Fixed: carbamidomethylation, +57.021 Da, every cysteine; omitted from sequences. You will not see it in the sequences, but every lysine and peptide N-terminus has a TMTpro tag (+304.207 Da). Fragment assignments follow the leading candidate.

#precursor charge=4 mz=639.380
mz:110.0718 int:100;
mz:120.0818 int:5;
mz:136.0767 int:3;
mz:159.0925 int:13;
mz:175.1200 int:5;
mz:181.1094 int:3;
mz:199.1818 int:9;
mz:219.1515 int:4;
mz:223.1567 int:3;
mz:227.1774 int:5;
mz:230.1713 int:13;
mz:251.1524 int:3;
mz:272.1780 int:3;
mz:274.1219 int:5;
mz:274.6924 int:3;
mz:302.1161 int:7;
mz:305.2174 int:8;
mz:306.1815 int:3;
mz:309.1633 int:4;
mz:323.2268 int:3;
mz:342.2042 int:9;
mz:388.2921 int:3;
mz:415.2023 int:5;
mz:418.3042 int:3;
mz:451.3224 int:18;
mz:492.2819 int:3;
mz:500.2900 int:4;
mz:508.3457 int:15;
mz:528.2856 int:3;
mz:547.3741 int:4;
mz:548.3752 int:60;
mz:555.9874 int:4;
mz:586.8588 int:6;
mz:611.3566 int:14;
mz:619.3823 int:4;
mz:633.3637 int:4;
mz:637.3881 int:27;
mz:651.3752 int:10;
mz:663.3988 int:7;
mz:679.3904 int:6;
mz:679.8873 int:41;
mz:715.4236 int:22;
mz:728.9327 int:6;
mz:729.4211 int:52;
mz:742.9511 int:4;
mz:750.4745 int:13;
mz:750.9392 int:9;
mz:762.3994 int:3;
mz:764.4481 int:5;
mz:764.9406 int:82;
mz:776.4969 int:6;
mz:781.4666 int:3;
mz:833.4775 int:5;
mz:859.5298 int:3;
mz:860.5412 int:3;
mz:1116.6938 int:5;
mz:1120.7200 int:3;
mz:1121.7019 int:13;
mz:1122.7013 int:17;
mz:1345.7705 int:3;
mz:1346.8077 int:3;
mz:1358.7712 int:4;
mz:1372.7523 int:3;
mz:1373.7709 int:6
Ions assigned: immonium H (110.0718), internal II-CO (199.1818), internal HI-CO (223.1567), internal II (227.1774), internal HI (251.1524), y2 2+ (274.6924), whole tag (305.2174), internal IID (342.2042), y1 (451.3224), b6-NH3 2+ (500.2900), y2 (548.3752), b13 3+ (555.9874), b8 2+ (586.8588), b9 2+ (651.3752), y3 (663.3988), b10 2+ (679.8873), b11 2+ (729.4211), b12 2+ (764.9406), y4 (776.4969), b13 2+ (833.4775), b10 (1358.7712)
Sequences that fit:
* ALERLEGVEGVAHIIDPK 99%
Modifications: only the fixed ones
Explained intensity: 61%
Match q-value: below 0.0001
From protein: Cytoplasmic dynein 1 heavy chain 1 (Dync1h1, Q9JHU4)
Position in protein: 2238-2255
Stretches of unproven order: A1-V8

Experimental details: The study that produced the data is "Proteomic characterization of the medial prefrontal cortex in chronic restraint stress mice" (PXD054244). This sample is of Mus musculus origin. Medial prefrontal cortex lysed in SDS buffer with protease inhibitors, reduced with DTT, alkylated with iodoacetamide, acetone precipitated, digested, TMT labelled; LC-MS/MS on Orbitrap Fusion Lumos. Recorded for this sample: material: medial prefrontal cortex. Digest: trypsin. Instrument | Orbitrap Fusion Lumos.